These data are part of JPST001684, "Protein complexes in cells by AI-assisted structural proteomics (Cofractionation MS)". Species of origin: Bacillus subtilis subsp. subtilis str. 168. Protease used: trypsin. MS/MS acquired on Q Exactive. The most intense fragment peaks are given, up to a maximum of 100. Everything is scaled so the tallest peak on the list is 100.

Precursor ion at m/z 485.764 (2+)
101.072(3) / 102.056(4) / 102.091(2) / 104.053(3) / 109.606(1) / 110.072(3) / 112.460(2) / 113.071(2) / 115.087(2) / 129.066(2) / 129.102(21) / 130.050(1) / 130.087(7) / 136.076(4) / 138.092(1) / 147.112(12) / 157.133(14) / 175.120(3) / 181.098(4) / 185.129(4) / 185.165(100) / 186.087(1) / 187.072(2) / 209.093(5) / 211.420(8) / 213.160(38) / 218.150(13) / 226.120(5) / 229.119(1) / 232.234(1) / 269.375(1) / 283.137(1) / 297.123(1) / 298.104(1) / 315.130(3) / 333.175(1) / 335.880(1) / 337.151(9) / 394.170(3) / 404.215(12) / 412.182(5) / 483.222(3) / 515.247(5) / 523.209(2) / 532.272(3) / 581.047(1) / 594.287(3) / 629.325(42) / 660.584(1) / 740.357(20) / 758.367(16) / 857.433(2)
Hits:
1. LVEPQGEAK	confident, 99%
Theoretical neutral mass: 969.5131 Da; Matched intensity: 78%; Backbone bonds with an ion: 7 of 8; Organism: Bacillus subtilis; Measured neutral mass: 969.513 Da; Residues the ladder does not order: G6-E7
Identified fragments:
147.112,y1+
218.150,y2+
404.215,y4+
532.272,y5+
629.325,y6+
758.367,y7+
857.433,y8+
213.160,b2+
129.102,y1-H2O+
130.087,y1-NH3+
515.247,y5-NH3+
740.357,y7-H2O+
185.165,a2+
186.087,QG internal
187.072,GE internal
226.120,PQ internal
229.119,VE internal
315.130,QGE internal
412.182,EPQG internal
483.222,PQGEA internal
101.072,immonium Q
102.056,immonium E